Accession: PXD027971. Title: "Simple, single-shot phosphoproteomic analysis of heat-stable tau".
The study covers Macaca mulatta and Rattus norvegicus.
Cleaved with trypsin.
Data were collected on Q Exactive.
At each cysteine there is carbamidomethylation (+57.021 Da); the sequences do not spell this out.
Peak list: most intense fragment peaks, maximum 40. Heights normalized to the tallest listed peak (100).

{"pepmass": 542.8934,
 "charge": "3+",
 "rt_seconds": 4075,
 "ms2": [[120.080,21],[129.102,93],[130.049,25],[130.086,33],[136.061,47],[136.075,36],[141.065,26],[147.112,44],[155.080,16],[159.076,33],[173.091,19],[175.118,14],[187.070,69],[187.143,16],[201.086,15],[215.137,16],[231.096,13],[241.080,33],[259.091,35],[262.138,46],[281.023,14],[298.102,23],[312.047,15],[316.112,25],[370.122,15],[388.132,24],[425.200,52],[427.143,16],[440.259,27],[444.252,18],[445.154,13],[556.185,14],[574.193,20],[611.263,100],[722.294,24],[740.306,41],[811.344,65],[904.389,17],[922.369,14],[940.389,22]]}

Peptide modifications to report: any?
None to report.

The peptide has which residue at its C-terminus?
Lysine, written K.

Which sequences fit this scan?
GEEEEIEAEGEYDK [very strong]

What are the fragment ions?
y1+ 147.11, y2+ 262.14, y3+ 425.20, y5+ 611.26, y6+ 740.31, y7+ 811.34, y8+ 940.39, b2+ 187.07, b3+ 316.11, b4+ 445.15, b5+ 574.19, y1-H2O+ 129.10, y1-NH3+ 130.09, y6-H2O+ 722.29, y8-H2O+ 922.37, b3-H2O+ 298.10, b4-H2O+ 427.14, b5-H2O+ 556.19, a2+ 159.08, internal EA-CO 173.09, internal EA 201.09, internal EE-CO 231.10, internal EE-H2O 241.08, internal EE 259.09, internal EEE-H2O 370.12, internal EEE 388.13, immonium Y 136.08